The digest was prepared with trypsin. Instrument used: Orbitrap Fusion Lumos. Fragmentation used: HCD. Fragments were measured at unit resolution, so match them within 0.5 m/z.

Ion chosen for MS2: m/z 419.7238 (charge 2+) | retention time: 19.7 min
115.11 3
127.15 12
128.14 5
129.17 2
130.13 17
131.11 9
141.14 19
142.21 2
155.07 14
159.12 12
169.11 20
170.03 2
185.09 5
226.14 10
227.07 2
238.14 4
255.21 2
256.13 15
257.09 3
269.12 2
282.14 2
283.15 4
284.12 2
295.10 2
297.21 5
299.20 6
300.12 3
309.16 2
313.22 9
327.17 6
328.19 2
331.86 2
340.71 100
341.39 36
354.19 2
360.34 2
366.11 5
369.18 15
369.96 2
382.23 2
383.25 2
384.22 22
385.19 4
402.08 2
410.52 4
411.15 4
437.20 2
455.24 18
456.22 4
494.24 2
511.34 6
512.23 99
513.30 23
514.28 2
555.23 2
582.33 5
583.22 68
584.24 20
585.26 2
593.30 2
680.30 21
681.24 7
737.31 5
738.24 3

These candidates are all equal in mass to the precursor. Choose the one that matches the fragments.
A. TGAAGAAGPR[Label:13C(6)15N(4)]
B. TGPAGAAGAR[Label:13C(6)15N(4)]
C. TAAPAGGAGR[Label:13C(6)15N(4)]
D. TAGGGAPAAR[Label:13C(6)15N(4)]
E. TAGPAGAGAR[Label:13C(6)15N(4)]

Candidate B. b and y ions that find a matching peak: 8 for A, 13 for B, 6 for C, 7 for D and 11 for E.

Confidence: 99%
Peak identities: 141.14 b2-H2O, 159.12 b2, 185.09 y1, 256.13 b3 or y2, 299.20 a4, 309.16 b4-H2O, 313.22 y3, 327.17 b4, 340.71 y8^2, 369.18 y9^2, 384.22 y4 or b5, 455.24 y5 or b6, 494.24 y6-H2O, 512.23 y6, 513.30 y6 iso1, 583.22 y7, 584.24 y7 iso1, 680.30 y8, 681.24 y8 iso1, 737.31 y9, 738.24 y9 iso1